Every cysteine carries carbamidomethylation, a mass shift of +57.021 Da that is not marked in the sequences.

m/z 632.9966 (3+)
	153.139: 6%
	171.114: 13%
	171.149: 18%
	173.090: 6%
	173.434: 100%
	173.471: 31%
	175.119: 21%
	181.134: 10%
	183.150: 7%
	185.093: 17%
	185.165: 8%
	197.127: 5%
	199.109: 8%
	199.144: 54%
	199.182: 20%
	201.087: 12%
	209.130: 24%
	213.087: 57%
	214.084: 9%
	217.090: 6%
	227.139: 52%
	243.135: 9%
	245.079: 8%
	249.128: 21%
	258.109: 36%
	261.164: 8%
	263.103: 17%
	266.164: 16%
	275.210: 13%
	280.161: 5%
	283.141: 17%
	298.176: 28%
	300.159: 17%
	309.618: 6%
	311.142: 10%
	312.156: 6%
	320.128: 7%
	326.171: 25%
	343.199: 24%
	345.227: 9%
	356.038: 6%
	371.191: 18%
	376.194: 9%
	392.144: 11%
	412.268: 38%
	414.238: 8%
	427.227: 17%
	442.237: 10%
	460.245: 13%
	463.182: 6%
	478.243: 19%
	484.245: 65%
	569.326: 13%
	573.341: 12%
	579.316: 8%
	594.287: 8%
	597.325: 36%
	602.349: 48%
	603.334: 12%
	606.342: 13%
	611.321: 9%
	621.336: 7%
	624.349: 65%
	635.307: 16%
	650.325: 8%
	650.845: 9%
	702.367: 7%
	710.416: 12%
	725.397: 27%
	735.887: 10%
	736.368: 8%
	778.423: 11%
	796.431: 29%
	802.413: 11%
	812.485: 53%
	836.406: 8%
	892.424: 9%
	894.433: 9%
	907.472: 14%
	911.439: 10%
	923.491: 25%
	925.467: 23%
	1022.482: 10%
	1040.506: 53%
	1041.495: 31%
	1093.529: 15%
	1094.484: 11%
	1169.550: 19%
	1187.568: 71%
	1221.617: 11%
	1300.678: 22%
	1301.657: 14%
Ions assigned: y10 = 1187.568; b5 = 484.245; y5 = 624.349; internal PD = 213.087; a2 = 199.144; y9 = 1040.506; b2 = 227.139; y3 = 412.268; internal AEG = 258.109; b6 = 597.325; y7 = 796.431; b3 = 298.176; y6 = 725.397; b2-H2O = 209.130; y8 = 925.467; y11 = 1300.678; internal PDHK = 478.243; y10-H2O = 1169.550; internal AEGL = 371.191; internal FD = 263.103; internal PD-CO = 185.093; internal EGL = 300.159; internal HK = 266.164; y8-H2O = 907.472; y2 = 275.210; y5-H2O = 606.342; internal GL = 171.114; b7 = 710.416; internal AE = 201.087; internal FDE = 392.144; y7-H2O = 778.423; y9-H2O = 1022.482; y13(2+) = 735.887; y10(2+) = 594.287; b6-H2O = 579.316; internal TP = 199.109; internal DE = 245.079; internal FDEA = 463.182; b3-H2O = 280.161
Interpretation: [Acetyl]-IAAEGLIFDEATPDHKK [0.85] / something unlisted [0.15]
Elemental formula: C85H133N21O28; Theoretical neutral mass: 1895.9629 Da; Mass error: +2.7 ppm; Intensity explained: 54%; Cleavages seen: 13 of 16; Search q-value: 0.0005; Protein: Elongation factor Ts (tsf, Q8R600); Position in protein: 56-72; Observed mass: 1895.968 Da; Order not shown by the fragments: I1-A2, P13-D14

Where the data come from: Organism: Fusobacterium nucleatum subsp. nucleatum ATCC 23726. The protease here was trypsin. The instrument in this experiment was Orbitrap Fusion; ions were fragmented by HCD.